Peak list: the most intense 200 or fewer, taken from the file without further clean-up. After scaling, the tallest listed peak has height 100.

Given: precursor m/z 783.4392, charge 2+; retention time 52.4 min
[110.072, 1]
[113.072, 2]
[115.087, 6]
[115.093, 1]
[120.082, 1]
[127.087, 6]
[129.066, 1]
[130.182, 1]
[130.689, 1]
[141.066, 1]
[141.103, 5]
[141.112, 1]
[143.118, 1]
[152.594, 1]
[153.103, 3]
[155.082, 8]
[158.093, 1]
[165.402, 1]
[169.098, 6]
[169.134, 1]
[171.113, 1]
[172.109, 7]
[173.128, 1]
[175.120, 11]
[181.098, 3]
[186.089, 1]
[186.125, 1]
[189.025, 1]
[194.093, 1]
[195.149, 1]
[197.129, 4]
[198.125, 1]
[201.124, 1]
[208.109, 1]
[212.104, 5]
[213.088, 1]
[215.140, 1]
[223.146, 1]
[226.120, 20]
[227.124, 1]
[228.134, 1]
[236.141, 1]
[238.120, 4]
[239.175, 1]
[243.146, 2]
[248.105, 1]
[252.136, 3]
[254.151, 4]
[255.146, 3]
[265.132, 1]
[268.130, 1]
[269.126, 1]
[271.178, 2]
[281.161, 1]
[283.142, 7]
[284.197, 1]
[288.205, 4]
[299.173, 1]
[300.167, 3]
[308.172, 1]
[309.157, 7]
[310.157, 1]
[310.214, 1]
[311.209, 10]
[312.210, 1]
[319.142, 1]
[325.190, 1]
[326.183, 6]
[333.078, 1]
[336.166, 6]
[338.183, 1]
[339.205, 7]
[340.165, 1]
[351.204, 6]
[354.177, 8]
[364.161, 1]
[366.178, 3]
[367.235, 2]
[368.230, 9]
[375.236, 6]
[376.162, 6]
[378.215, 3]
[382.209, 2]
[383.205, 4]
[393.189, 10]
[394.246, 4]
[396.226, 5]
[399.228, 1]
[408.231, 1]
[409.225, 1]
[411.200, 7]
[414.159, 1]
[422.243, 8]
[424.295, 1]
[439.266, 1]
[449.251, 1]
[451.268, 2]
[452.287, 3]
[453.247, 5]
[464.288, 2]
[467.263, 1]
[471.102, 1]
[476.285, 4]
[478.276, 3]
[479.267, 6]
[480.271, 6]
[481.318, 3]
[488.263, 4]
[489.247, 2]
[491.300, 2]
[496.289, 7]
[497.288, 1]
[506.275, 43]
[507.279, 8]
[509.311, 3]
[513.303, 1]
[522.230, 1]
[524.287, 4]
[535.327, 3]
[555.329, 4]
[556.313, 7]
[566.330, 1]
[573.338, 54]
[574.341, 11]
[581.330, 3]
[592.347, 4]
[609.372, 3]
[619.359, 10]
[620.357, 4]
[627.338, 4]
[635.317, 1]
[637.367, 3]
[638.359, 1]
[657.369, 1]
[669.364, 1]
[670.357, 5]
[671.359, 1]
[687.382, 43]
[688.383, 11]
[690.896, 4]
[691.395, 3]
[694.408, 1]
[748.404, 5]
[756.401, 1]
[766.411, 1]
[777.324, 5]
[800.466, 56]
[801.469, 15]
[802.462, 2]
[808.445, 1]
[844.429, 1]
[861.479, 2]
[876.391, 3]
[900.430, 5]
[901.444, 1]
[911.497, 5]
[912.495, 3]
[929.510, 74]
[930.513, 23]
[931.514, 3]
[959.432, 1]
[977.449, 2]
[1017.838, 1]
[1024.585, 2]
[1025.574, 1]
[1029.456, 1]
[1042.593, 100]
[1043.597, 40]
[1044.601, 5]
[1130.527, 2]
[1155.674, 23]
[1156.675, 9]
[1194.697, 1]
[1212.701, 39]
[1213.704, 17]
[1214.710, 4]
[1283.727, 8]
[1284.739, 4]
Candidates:
1) GAGPAGLLELNPTSLR (99%)
Mods: none | Molecular formula: C68H116N20O22 | Cleavages seen: 14 of 15 | Source protein: Kelch-like protein 34 (KLHL34, Q8N239) | Position in protein: 165-180 | Taxon: Homo sapiens | Precursor neutral mass: 1564.864 Da | Order not fixed by the main ion series: G1-A2
Matched peaks: 127.087 internal GP-CO | 129.066 b2 | 141.103 internal PA-CO | 143.118 internal GL-CO | 155.082 internal GP | 158.093 a3 | 169.098 internal PA | 171.113 internal GL | 173.128 internal SL-CO | 175.120 y1 | 186.089 b3 | 201.124 internal SL | 212.104 internal NP | 226.120 internal AGP | 227.124 internal AGP isotope | 228.134 internal LN | 255.146 a4 | 265.132 b4-H2O | 271.178 y2-NH3 | 283.142 b4 | 284.197 internal GLL | 288.205 y2 | 325.190 internal LNP | 326.183 a5 | 336.166 b5-H2O | 339.205 internal PAGL | 354.177 b5 | 375.236 y3 | 383.205 a6 | 393.189 b6-H2O | 399.228 internal PTSL | 411.200 b6 | 452.287 internal PAGLL | 476.285 y4 | 496.289 a7 | 497.288 a7 isotope | 506.275 b7-H2O | 507.279 b7-H2O isotope | 524.287 b7 | 555.329 y5-H2O | 556.313 y5-NH3 | 573.338 y5 | 574.341 y5 isotope | 581.330 internal PAGLLE | 609.372 a8 | 619.359 b8-H2O | 637.367 b8 | 670.357 y6-NH3 | 671.359 y6-NH3 isotope | 687.382 y6 | 688.383 y6 isotope | 690.896 y13++ | 691.395 y13++ isotope | 748.404 b9-H2O | 766.411 b9 | 800.466 y7 | 801.469 y7 isotope | 861.479 b10-H2O | 911.497 y8-H2O | 912.495 y8-H2O isotope | 929.510 y8 | 930.513 y8 isotope | 931.514 y8 2nd isotope | 1024.585 y9-H2O | 1025.574 y9-NH3 | 1042.593 y9 | 1043.597 y9 isotope | 1044.601 y9 2nd isotope | 1155.674 y10 | 1156.675 y10 isotope | 1194.697 y11-H2O | 1212.701 y11 | 1213.704 y11 isotope | 1214.710 y11 2nd isotope | 1283.727 y12 | 1284.739 y12 isotope

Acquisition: Sample origin: Homo sapiens. The digest was prepared with trypsin. Tandem mass spectra were obtained by HCD.